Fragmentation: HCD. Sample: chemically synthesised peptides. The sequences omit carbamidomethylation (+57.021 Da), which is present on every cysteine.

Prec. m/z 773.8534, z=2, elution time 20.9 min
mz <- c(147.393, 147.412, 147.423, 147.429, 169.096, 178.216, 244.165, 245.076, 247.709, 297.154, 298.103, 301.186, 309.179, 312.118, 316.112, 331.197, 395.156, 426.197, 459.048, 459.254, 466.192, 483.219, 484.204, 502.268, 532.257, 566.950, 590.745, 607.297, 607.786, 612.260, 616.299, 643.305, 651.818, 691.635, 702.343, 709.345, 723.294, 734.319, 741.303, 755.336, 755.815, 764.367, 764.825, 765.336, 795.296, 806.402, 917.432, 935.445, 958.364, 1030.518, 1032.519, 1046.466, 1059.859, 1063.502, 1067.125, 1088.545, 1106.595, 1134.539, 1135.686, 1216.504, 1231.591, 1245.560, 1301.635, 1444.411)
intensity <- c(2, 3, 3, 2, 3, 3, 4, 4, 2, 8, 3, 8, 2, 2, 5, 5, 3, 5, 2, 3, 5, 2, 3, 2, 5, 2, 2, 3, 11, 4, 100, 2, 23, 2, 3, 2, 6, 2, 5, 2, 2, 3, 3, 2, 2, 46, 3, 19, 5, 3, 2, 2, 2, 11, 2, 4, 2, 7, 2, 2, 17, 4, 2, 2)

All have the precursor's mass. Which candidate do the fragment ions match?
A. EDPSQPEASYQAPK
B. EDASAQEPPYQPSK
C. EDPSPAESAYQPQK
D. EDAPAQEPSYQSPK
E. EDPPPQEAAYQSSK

D, EDAPAQEPSYQSPK. Matching b and y ions: 4 for A, 9 for B, 3 for C, 18 for D and 3 for E.

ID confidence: high
Fragment ions: 169.096 is int. AP, 244.165 is y2, 245.076 is b2, 297.154 is int. PAQ, 298.103 is b3-H2O, 316.112 is b3, 331.197 is y3, 395.156 is b4-H2O, 426.197 is int. PAQE, 459.254 is y4, 466.192 is b5-H2O, 484.204 is b5, 532.257 is y9^2, 607.297 is y11-H2O^2, 607.786 is y11-NH3^2, 612.260 is b6, 616.299 is y11^2, 643.305 is y12-NH3^2, 651.818 is y12^2, 709.345 is y6, 723.294 is b7-H2O, 741.303 is b7, 765.336 is precursor-NH3^2, 806.402 is y7, 917.432 is y8-H2O, 935.445 is y8, 1046.466 is y9-NH3, 1063.502 is y9, 1134.539 is y10, 1216.504 is b11, 1231.591 is y11